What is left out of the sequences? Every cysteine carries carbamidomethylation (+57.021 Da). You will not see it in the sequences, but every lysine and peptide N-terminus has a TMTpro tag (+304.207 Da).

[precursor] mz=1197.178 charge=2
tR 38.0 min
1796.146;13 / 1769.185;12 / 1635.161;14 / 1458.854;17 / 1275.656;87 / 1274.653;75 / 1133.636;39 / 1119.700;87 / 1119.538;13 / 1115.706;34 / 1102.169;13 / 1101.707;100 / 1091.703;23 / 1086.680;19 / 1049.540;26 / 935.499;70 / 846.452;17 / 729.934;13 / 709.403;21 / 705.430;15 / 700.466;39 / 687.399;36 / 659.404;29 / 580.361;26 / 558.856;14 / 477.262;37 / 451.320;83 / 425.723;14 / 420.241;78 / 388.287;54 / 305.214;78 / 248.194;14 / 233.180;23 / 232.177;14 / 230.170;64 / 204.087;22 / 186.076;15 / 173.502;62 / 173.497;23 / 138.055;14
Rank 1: DGPLKPQNPEEEK (99%)
Molecular formula: C87[13C]21H176N20[15N]6O33
Share of listed intensity explained: 57%
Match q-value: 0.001
Protein's organism: Rattus norvegicus
Precursor neutral mass: 2392.341 Da
Stretches of unproven order: P3-L4, P6-Q7, P9-E10
Annotation:
451.32,y1
580.36,y2
709.40,y3
935.50,y5
1049.54,y6
1274.65,y8
420.24,b1
477.26,b2
687.40,b4
1119.70,b5
1458.85,b8
729.93,b8²⁺
659.40,a4
1091.70,a5
700.47,internal GPLK
305.21,whole tag
1275.66,y8 13C

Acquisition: Taxon: Rattus norvegicus. Proteolysis was carried out with trypsin. The peptide ions were fragmented by HCD; the mass spectrometer was Orbitrap Fusion.